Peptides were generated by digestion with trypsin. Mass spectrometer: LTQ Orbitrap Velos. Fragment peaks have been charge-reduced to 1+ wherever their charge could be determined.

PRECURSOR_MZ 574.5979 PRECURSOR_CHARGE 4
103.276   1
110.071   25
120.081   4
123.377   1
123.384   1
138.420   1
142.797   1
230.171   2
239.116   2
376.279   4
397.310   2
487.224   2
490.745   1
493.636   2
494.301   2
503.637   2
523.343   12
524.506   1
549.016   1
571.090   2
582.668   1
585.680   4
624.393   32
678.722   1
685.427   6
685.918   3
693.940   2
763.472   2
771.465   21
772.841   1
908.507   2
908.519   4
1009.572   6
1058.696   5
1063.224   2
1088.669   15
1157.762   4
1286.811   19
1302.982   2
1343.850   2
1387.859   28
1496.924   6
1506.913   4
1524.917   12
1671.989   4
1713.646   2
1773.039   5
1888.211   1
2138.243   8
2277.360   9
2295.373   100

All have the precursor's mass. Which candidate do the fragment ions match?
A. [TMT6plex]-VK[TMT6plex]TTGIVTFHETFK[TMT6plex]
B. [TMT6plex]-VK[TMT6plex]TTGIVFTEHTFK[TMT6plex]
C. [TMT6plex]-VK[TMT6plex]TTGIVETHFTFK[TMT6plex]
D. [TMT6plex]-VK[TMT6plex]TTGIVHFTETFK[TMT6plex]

Option C.

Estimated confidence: near certain, 99%
Peaks accounted for: H immonium 110.071, F immonium 120.081, intact tag 230.171, int TH 239.116, y1 376.279, y2 523.343, y3 624.393, b9-H2O 2+ 685.427, b9-NH3 2+ 685.918, y4 771.465, y5 908.519, y6 1009.572, b6 1058.696, b7 1157.762, b8 1286.811, b9 1387.859, a10 1496.924, b10-H2O 1506.913, b10 1524.917, b11 1671.989, b12 1773.039, precursor 2295.373